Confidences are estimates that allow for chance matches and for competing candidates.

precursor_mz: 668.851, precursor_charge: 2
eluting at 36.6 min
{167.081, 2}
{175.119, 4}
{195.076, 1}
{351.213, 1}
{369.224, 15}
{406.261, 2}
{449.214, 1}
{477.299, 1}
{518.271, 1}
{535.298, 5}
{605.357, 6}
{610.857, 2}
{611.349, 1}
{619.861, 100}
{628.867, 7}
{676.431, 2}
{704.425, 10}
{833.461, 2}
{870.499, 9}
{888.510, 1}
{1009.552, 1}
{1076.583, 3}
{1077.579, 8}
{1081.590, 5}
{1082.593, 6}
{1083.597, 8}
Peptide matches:
  (tmtpro)-TAQVPS(ph)PPR 0.99
Monoisotopic mass: 1335.6873 Da | Cleavages seen: 6 of 8 | Taxon: Homo sapiens | Measured neutral mass: 1335.687 Da
Peak labels: y1+ 175.12 | y3-H2O+ 351.21 | y3+ 369.22 | b1+ 406.26 | b2+ 477.30 | y5-H3PO4+ 535.30 | b3+ 605.36 | p-H3PO4++ 619.86 | a4+ 676.43 | b4+ 704.43 | y8-H3PO4+ 833.46 | b6-H3PO4+ 870.50

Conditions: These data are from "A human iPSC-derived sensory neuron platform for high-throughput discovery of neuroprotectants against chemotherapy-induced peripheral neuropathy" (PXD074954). Material from Homo sapiens was analysed. Conditions of this sample: run type: fraction series; extract: Fe-NTA phosphopeptide enrichment; fraction: 23. Peptides were generated by digestion with trypsin. MS instrument: Orbitrap Ascend | fragmentation: HCD.